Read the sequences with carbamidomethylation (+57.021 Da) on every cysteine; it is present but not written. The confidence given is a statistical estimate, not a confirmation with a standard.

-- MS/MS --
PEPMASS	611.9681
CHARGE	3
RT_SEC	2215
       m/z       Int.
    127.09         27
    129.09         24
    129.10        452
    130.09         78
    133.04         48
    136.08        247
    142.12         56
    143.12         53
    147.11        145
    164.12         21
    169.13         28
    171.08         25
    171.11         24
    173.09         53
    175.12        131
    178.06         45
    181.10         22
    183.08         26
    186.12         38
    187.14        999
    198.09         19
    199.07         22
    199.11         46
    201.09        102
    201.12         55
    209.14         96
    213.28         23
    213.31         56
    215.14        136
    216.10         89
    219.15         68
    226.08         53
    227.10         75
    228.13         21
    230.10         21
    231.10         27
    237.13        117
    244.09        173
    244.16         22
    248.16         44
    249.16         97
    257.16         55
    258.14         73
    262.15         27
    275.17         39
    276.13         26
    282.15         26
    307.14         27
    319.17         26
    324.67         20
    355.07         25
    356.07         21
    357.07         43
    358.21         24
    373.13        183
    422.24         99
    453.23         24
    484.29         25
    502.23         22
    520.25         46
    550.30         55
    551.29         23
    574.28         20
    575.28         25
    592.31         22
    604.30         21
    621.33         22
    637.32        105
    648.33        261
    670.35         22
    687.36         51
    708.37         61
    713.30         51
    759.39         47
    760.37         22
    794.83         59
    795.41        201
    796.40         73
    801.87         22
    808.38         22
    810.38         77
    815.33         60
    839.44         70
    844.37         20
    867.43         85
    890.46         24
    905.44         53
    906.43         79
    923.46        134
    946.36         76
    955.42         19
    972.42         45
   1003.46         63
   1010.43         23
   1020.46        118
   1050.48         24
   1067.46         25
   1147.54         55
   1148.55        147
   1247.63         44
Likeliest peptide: TINEEVKDEQPEFQK
Reliability: 0.99
Modifications: none; Calculated mass: 1832.8792 Da; Precursor mass error: +1.8 ppm; Backbone bonds with an ion: 10 of 14; Organism: Dreissena polymorpha; Stretches of unproven order: T1-I2, N3-E5, E9-Q10
Interpreted peaks: 129.10 [y1-H2O], 130.09 [y1-NH3], 147.11 [y1], 187.14 [a2], 215.14 [b2], 257.16 [y2-H2O], 258.14 [y2-NH3], 275.17 [y2], 324.67 [y5++], 373.13 [int NEE], 422.24 [y3], 453.23 [y7++], 502.23 [y8-NH3++], 551.29 [y4], 648.33 [y5], 801.87 [y13-NH3++], 810.38 [y13++], 905.44 [y7], 1003.46 [y8-NH3], 1020.46 [y8], 1148.55 [y9], 1247.63 [y10]
Likely co-fragmented peptide: EAVQSSAFVER/2 at m/z 611.81, with 175.12 [y1], 201.09 [b2], 550.30 [y4], 621.33 [y5], 708.37 [y6], 923.46 [y8]

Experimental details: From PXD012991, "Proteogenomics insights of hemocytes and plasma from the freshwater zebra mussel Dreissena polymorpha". The sample under study is from Dreissena polymorpha. Enzyme used for proteolysis: trypsin. Data were collected on Q Exactive.